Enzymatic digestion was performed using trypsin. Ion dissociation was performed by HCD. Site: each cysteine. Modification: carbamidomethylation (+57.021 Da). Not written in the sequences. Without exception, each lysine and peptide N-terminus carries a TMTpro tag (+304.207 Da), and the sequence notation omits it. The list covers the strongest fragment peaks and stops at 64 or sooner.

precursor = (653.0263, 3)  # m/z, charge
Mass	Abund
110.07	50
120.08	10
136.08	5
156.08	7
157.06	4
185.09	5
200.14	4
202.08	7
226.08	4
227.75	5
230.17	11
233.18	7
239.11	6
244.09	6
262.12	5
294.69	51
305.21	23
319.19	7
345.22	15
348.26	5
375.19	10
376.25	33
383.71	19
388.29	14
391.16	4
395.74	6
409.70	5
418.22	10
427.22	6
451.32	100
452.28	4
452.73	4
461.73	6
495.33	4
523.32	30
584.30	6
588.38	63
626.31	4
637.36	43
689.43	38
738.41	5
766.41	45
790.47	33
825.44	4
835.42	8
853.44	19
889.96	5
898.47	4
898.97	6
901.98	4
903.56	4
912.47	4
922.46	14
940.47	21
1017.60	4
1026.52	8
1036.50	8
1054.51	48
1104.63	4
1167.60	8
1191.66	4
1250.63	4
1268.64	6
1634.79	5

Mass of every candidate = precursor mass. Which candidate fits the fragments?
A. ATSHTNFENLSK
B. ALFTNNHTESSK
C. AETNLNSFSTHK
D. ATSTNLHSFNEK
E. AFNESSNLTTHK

AFNESSNLTTHK, labeled E. Series b and y, matched ions: 2 for A, 2 for B, 7 for C, 2 for D and 21 for E.

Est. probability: 0.99
Labelled peaks: y(1) 451.32, y(2) 588.38, y(2)^2+ 294.69, immonium H 110.07, b(7) 1054.51, b(4) 766.41, b(3) 637.36, y(3) 689.43, y(4) 790.47, b(1) 376.25, b(2) 523.32, intact tag 305.21, b(6) 940.47, b(5) 853.44, y(3)^2+ 345.22, b(6)-H2O 922.46, immonium F 120.08, a(7) 1026.52, b(5)-H2O 835.42, b(7)-H2O 1036.50, b(8) 1167.60, int. SN 202.08, int. TH 239.11, y(4)^2+ 395.74, int. NE 244.09, b(9) 1268.64, int. FN 262.12, a(4) 738.41, a(1) 348.26, b(9)-H2O 1250.63, a(6) 912.47, int. NE-H2O 226.08, y(7) 1104.63, a(5) 825.44, int. FNE 391.16, y(5)^2+ 452.28, y(5) 903.56, y(8) 1191.66, a(2) 495.33, y(6) 1017.60